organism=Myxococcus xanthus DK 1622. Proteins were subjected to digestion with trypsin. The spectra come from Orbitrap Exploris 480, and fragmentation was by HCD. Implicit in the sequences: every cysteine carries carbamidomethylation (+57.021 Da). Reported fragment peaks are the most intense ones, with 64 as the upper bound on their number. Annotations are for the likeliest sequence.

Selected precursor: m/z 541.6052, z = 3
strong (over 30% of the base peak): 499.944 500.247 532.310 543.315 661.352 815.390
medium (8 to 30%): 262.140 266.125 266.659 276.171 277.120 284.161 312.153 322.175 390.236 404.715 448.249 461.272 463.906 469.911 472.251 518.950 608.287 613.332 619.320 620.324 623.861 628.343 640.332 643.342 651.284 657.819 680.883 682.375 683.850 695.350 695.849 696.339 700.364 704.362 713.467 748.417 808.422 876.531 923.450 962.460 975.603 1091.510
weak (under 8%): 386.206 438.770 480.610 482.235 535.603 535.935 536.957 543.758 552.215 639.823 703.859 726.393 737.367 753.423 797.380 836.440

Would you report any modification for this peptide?
No, none to report.

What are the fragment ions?
y2 +DK 262.14; y3 +K 390.24; y4 +A 461.27; y5 +A 532.31; y5++ 266.66; y6 +E 661.35; y7 +F 808.42; y7++ 404.72; y8 +D 923.45; b4 500.25; b5 +L 613.33; b6 +S 700.36; b7 +D 815.39; b8 +F 962.46; b9 +E 1091.51; y6-H2O 643.34; y6-H2O++ 322.18; b4-H2O 482.24; b7-H2O 797.38; b11-H2O++ 608.29; a4 472.25; prec-H2O+++ 535.60; prec-NH3+++ 535.94; int. FE 277.12; int. AAKD 386.21

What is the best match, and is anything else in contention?
ERVDLSDFEAAKDK (firm, 99%)

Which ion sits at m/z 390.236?
Ion: y3. m/z: 390.236. Corresponds to the last 3 residues (KDK), charge 1+.

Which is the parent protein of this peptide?
ATP-dependent zinc metalloprotease FtsH (ftsH, Q1D491), residues 381 to 394.

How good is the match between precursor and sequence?
The calculated m/z is 541.6055, so the error is -0.6 ppm.